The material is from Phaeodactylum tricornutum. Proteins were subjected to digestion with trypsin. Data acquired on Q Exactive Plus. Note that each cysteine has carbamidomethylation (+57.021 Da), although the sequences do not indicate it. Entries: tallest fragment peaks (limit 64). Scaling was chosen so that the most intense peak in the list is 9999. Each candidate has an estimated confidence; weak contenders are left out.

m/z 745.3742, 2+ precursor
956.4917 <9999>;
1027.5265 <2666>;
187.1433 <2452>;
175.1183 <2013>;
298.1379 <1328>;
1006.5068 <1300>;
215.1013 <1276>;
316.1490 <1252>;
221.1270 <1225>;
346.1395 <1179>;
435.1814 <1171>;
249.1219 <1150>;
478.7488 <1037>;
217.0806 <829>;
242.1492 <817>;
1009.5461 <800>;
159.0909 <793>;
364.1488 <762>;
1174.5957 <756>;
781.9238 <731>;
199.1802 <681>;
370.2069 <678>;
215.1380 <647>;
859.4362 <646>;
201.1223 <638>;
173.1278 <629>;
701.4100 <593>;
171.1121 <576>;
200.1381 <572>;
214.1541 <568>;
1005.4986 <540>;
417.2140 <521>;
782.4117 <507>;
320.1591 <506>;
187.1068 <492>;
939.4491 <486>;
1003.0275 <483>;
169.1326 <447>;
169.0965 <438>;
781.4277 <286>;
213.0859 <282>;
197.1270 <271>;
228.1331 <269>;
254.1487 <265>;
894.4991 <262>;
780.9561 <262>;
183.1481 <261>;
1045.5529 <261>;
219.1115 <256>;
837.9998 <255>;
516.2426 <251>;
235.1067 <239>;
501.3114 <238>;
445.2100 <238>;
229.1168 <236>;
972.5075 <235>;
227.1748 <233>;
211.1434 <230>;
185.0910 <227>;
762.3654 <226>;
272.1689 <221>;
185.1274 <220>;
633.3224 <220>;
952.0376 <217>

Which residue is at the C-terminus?
Arginine, i.e. R.

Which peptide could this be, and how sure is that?
VDTFAPDGWNLVR (prob. 99%)

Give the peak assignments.
175.12 -> y1, 501.31 -> y4, 859.44 -> y7, 956.49 -> y8, 478.75 -> y8 2+, 1027.53 -> y9, 1174.60 -> y10, 215.10 -> b2, 316.15 -> b3, 298.14 -> b3-H2O, 445.21 -> b4-H2O, 516.24 -> b5-H2O, 187.11 -> a2, 169.10 -> AP internal, 185.09 -> PD-CO internal, 200.14 -> NL-CO internal, 213.09 -> PD internal, 217.08 -> DT internal, 219.11 -> FA internal, 221.13 -> TF-CO internal, 228.13 -> NL internal, 249.12 -> TF internal, 320.16 -> TFA internal, 346.14 -> DTF-H2O internal, 364.15 -> DTF internal, 417.21 -> TFAP internal, 159.09 -> imm W

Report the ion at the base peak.
What appears at m/z 956.4917 is y8, namely the last 8 residues (PDGWNLVR), charge 1+.

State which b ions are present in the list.
b2 and b3.

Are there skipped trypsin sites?
None present.